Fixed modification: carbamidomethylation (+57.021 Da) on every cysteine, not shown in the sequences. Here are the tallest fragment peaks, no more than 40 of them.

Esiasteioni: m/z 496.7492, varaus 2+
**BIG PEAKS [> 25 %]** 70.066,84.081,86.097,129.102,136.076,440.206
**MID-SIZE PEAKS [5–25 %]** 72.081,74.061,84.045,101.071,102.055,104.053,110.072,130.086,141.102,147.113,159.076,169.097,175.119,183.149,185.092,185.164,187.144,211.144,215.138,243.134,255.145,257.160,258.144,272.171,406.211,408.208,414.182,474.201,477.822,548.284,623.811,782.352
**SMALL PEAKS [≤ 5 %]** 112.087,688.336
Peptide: LPSM(+15.99)AAMQK
Reliability: firm, 99%
Elemental formula: C41H73N11O13S2
Calculated monoisotopic mass: 991.4831 Da
Precursor error: +0.8 ppm
Share of listed intensity explained: 69%
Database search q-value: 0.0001
Measured neutral mass: 991.484 Da
Peak labels: 147.113 = y1 | 406.211 = y3 | 548.284 = y5 | 782.352 = y7 | 440.206 = y8++ | 211.144 = b2 | 129.102 = y1-H2O | 130.086 = y1-NH3 | 257.160 = y2-H2O | 258.144 = y2-NH3 | 408.208 = y8-CH4SO++ | 183.149 = a2 | 185.092 = int. PS | 474.201 = int. PSM(+15.99)AA | 70.066 = imm(P) | 84.045 = imm(Q-NH3) | 84.081 = imm(K-NH3) | 86.097 = imm(L/I) | 101.071 = imm(Q) | 104.053 = imm(M)

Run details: Source organism: Sparus aurata. Conditions of this sample: material: liver; trial: net handling; time: 45 days. Digestion enzyme: trypsin. Run on Q Exactive.